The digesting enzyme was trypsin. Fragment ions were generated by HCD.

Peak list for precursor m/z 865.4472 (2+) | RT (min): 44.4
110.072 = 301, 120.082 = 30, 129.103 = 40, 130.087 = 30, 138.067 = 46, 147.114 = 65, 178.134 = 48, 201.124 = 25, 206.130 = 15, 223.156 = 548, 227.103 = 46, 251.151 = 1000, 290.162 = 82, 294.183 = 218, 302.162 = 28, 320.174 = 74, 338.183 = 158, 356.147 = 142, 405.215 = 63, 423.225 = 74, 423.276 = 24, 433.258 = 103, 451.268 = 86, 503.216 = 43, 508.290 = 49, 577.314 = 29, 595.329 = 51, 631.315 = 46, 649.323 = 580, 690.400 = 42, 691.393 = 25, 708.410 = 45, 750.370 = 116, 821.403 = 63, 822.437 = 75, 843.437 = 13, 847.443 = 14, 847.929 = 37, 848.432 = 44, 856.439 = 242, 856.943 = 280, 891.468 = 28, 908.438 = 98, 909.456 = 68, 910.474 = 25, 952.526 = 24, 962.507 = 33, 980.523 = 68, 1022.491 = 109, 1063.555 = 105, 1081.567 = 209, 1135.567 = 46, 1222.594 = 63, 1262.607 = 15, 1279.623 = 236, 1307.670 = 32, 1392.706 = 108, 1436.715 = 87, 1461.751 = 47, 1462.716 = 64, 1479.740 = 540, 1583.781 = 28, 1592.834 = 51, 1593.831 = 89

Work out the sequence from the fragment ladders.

From precursor m/z 865.4472 and charge 2+, the neutral mass comes to 1728.880 Da.

The y ladder begins at 19.018 (water plus a proton) and is read from the C-terminus:
y1 147.114: +128.096 = K
y2 294.183: +147.069 = F
y3 423.225: +129.042 = E
y5 649.323: +226.098 = a gap, perhaps E + P
y6 750.370: +101.047 = T
y7 821.403: +71.033 = A
y8 908.438: +87.035 = S
y9 1022.491: +114.053 = N
y10 1135.567: +113.076 = L/I
y11 1222.594: +87.027 = S
y12 1279.623: +57.029 = G
y13 1392.706: +113.083 = L/I
y14 1479.740: +87.034 = S
y15 1592.834: +113.094 = L/I
Spacing between the final y ion and MH+: 137.05 = H

b ions, from the N-terminus, starting at a proton (1.007):
b2 251.151: +250.144 = a gap, perhaps H + L/I
b3 338.183: +87.032 = S
b4 451.268: +113.085 = L/I
b5 508.290: +57.022 = G
b6 595.329: +87.039 = S
b7 708.410: +113.081 = L/I
b? 980.523: +272.113 = an unresolved gap
b? 1081.567: +101.044 = T
b? 1307.670: +226.103 = a gap, perhaps E + P
b? 1436.715: +129.045 = E
b? 1583.781: +147.066 = F
Last b ion to MH+ minus water: 128.10 = K

Combined: HLSLGSLNSAT[226.103]EFK. These steps give only the mass of each gap. Mass does not tell L from I, so L stands for either.

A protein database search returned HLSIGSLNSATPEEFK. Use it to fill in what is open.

Gap 226.103 -> PE (226.095)
Whole peptide: calculated 1728.868 Da, measured 1728.880.

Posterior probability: 99%
Matched peaks: 251.15 -> b2, 649.32 -> y5, 223.16 -> a2, 1479.74 -> y14, 110.07 -> immonium H, 856.94 -> precursor-H2O++ M+1, 856.44 -> precursor-H2O++, 1279.62 -> y12, 294.18 -> y2, 1081.57 -> b11, 338.18 -> b3, 356.15 -> PEE internal, 750.37 -> y6, 1022.49 -> y9, 1392.71 -> y13, 1063.56 -> b11-H2O, 433.26 -> b4-H2O, 908.44 -> y8, 1593.83 -> y15 M+1, 1436.72 -> b14, 451.27 -> b4, 423.23 -> y3, 320.17 -> b3-H2O, 980.52 -> b10, 147.11 -> y1, 1462.72 -> y14-NH3, 821.40 -> y7, 1222.59 -> y11, 405.22 -> y3-H2O, 595.33 -> b6, 1592.83 -> y15, 508.29 -> b5, 227.10 -> PE internal, 631.32 -> y5-H2O, 1135.57 -> y10, 708.41 -> b7, 503.22 -> PEEF internal, 690.40 -> b7-H2O, 129.10 -> y1-H2O, 962.51 -> b10-H2O, 1307.67 -> b13, 130.09 -> y1-NH3, 120.08 -> immonium F, 577.31 -> b6-H2O, 891.47 -> b9-H2O, 1583.78 -> b15, 201.12 -> LS internal, 952.53 -> a10, 423.28 -> a4, 1262.61 -> y12-NH3